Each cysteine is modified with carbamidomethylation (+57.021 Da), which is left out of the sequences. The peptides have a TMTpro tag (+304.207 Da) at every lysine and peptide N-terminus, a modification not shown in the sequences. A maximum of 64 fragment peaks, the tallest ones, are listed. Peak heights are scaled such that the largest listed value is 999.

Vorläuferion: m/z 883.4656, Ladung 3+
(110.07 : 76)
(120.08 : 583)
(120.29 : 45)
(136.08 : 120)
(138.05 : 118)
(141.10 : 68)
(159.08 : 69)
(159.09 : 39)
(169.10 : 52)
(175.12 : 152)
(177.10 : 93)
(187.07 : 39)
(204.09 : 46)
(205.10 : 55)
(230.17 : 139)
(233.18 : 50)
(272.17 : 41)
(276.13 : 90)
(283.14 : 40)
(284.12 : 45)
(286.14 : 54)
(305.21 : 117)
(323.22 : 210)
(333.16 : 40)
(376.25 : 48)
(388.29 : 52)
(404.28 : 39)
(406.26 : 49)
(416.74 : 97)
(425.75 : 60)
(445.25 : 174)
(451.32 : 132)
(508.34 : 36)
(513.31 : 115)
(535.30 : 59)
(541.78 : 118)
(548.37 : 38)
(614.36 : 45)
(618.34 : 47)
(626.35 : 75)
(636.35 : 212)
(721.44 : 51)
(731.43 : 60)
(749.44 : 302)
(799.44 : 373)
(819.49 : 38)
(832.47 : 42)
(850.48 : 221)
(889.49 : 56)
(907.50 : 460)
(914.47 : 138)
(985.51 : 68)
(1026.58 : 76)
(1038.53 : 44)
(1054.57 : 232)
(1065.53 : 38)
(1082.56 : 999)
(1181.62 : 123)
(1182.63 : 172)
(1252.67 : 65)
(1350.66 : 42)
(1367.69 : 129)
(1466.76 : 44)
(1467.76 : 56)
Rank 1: TETITGFQVDAVPAN(deam)GQTPIQR
Estimated confidence: firm, 99%
PTMs: deamidation on N15 | Molecular formula: C109[13C]7H187N29[15N]2O39 | Calculated monoisotopic mass: 2647.3778 Da | Mass error: -1.1 ppm | Cleavages seen: 18 of 21 | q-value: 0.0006 | From protein: Fibronectin (FN1, P02751) | Location: 1929-1950 | Residues whose order the peaks leave open: G16-Q17, P19-Q21
Labelled peaks:
(110.07 : 76) "?"
(120.08 : 583) "imm(F)"
(120.29 : 45) "?"
(136.08 : 120) "?"
(138.05 : 118) "?"
(141.10 : 68) "internal PA-CO"
(159.08 : 69) "internal TG"
(159.09 : 39) "?"
(169.10 : 52) "internal PA"
(175.12 : 152) "y1"
(177.10 : 93) "internal GF-CO"
(187.07 : 39) "internal DA"
(204.09 : 46) "?"
(205.10 : 55) "internal GF"
(230.17 : 139) "?"
(233.18 : 50) "?"
(272.17 : 41) "?"
(276.13 : 90) "internal FQ"
(283.14 : 40) "?"
(284.12 : 45) "internal PAN(deam)"
(286.14 : 54) "internal VDA"
(305.21 : 117) "cleaved tag"
(323.22 : 210) "?"
(333.16 : 40) "internal GFQ"
(376.25 : 48) "?"
(388.29 : 52) "?"
(404.28 : 39) "?"
(406.26 : 49) "b1"
(416.74 : 97) "?"
(425.75 : 60) "?"
(445.25 : 174) "?"
(451.32 : 132) "?"
(508.34 : 36) "?"
(513.31 : 115) "y4"
(535.30 : 59) "b2"
(541.78 : 118) "y10++"
(548.37 : 38) "?"
(614.36 : 45) "y5"
(618.34 : 47) "b3-H2O"
(626.35 : 75) "?"
(636.35 : 212) "b3"
(721.44 : 51) "a4"
(731.43 : 60) "b4-H2O"
(749.44 : 302) "b4"
(799.44 : 373) "y7"
(819.49 : 38) "?"
(832.47 : 42) "b5-H2O"
(850.48 : 221) "b5"
(889.49 : 56) "b6-H2O"
(907.50 : 460) "b6"
(914.47 : 138) "y8"
(985.51 : 68) "y9"
(1026.58 : 76) "a7"
(1038.53 : 44) "?"
(1054.57 : 232) "b7"
(1065.53 : 38) "y10-NH3"
(1082.56 : 999) "y10"
(1181.62 : 123) "y11"
(1182.63 : 172) "b8"
(1252.67 : 65) "y12"
(1350.66 : 42) "y13-NH3"
(1367.69 : 129) "y13"
(1466.76 : 44) "y14"
(1467.76 : 56) "b11"

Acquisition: Sample from Homo sapiens. Digestion of the proteins employed trypsin. Fragment spectra were generated by HCD and measured on Orbitrap Exploris 480.